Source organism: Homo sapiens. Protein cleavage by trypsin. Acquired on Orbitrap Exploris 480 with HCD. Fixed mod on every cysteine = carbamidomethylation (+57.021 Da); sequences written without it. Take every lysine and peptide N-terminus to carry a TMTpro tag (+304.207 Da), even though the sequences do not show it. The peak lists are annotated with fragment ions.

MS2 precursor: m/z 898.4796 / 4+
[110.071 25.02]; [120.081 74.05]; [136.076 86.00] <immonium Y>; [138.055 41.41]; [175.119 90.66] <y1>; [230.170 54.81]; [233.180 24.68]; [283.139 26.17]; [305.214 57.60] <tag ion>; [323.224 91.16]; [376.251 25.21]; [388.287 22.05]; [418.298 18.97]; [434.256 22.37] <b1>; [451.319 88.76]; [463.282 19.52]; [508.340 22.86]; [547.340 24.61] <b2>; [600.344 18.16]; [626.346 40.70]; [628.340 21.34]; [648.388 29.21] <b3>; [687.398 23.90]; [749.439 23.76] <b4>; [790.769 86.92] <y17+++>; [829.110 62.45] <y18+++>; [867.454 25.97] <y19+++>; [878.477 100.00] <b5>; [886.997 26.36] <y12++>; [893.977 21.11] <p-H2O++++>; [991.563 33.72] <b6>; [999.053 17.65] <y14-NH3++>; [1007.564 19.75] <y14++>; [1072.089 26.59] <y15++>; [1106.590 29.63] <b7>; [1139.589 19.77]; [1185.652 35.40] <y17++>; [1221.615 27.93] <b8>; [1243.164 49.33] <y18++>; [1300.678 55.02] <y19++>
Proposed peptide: ELTTEIDN[Deamidated]NIEQISSYKSEITELRR [good, 95%]
PTMs: deamidation on N8; Elemental formula: C142[13C]14H258N36[15N]4O55; Precursor mass error: -2.2 ppm; Intensity explained: 59%; Protein: Keratin, type I cytoskeletal 10 (KRT10, P13645); Residues: 346-370; Neutral mass: 3589.889 Da